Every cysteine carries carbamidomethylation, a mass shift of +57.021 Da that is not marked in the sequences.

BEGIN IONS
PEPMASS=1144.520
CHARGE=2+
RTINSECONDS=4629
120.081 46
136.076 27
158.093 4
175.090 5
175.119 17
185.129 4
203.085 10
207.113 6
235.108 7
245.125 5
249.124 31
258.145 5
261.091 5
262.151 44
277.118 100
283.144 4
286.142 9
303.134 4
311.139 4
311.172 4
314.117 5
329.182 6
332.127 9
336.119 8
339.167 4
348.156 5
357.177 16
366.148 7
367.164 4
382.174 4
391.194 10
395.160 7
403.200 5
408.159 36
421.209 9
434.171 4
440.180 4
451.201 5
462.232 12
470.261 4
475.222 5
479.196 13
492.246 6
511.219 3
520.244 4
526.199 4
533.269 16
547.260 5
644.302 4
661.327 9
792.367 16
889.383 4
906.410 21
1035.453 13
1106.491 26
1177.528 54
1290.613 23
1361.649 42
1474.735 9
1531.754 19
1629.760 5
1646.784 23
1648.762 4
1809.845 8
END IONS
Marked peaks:
  175.119 y1
  262.151 y2
  391.194 y3
  462.232 y4
  533.269 y5
  661.327 y6
  792.367 y7
  906.410 y8
  1035.453 y9
  1106.491 y10
  1177.528 y11
  1290.613 y12
  1361.649 y13
  1474.735 y14
  1531.754 y15
  1646.784 y16
  1809.845 y17
  277.118 b2
  408.159 b3
  479.196 b4
  158.093 y1-NH3
  245.125 y2-NH3
  644.302 y6-NH3
  889.383 y8-NH3
  1629.760 y16-NH3
  249.124 a2
  451.201 a4
  175.090 int MA-CO
  185.129 int IA
  203.085 int MA
  207.113 int AY-CO
  235.108 int AY
  261.091 int EM
  286.142 int DGI
  314.117 int EMA-H2O
  332.127 int EMA
  336.119 int YDG
  357.177 int DGIA
  366.148 int MAY
  120.081 immonium F
  136.076 immonium Y
Candidates, best first:
1) FEMAYDGIAIAAENMQAAESR [99%]
Modifications: none | Chemical formula: C97H150N26O34S2 | Bonds covered: 19 of 20 | Taxon: Treponema denticola | Stretches of unproven order: F1-E2

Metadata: Taxon: Treponema denticola ATCC 35405. Experimental condition: strain: ATCC 35405. Enzyme used for proteolysis: trypsin. Instrument: Q Exactive, HCD.